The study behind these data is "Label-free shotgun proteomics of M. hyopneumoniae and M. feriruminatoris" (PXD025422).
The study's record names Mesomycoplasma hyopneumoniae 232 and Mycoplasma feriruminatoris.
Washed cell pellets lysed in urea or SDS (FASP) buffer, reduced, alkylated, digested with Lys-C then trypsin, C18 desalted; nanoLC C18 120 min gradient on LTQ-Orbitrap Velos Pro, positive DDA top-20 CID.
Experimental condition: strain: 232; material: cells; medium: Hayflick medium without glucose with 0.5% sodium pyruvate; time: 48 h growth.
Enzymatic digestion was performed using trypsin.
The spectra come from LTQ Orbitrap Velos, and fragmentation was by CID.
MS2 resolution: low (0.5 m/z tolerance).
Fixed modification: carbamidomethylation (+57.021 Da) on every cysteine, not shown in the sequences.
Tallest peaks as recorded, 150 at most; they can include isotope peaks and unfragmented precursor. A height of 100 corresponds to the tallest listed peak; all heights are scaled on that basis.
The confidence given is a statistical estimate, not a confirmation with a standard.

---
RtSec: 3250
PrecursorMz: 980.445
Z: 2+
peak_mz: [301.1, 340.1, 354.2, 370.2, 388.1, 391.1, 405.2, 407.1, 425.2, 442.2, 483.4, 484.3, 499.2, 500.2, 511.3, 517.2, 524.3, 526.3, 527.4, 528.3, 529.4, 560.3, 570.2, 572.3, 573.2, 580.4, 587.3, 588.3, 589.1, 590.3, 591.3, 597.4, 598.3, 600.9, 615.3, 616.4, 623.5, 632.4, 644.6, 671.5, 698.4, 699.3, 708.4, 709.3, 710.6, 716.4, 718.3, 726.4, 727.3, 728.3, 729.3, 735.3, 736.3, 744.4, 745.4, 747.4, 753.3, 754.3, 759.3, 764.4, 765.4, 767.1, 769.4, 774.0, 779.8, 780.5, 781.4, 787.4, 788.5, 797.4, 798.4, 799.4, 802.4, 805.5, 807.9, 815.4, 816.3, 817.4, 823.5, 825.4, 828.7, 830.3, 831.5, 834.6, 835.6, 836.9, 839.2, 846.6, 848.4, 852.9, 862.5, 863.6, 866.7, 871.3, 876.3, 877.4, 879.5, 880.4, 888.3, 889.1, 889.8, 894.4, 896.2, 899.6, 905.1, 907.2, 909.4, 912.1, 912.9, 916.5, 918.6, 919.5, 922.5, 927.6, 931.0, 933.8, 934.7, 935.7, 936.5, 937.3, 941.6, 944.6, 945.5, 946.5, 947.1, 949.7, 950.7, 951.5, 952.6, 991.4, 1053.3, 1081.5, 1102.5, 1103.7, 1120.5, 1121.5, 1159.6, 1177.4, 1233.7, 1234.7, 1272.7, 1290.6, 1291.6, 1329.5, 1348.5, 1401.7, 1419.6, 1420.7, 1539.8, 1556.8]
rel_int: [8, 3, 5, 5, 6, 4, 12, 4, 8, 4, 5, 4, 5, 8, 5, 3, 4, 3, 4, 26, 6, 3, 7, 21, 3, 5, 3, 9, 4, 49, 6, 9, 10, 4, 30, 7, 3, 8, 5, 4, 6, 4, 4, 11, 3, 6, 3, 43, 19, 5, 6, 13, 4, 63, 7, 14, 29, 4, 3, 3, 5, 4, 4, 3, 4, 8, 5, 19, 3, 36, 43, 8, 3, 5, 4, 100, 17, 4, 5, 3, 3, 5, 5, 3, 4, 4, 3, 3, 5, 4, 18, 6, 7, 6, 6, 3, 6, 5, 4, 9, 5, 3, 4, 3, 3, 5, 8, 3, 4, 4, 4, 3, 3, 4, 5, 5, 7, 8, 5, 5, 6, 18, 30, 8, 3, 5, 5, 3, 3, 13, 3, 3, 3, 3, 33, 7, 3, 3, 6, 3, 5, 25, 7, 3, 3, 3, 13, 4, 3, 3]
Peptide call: AINNQEGLEEDDNITER - confident
Matched intensity: 20%
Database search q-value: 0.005
Neutral mass: 1958.875 Da
Order taken from the database: A1-Q5, N13-I14, T15-R17
Interpreted peaks: y3 405.2; b5-NH3 524.3; y5-NH3 615.3; y5-NH3 iso1 616.4; y5 632.4; b7-H2O 709.3; b7 727.3; b7 iso1 728.3; y6-H2O 729.3; y6 747.4; y7 862.5; y7 iso1 863.6; b9-H2O 951.5; y8 991.4; b10-NH3 1081.5; y9-H2O 1102.5; y9 1120.5; y9 iso1 1121.5; y10 1233.7; y10 iso1 1234.7; y11 1290.6; y11 iso1 1291.6; y12 1419.6; y12 iso1 1420.7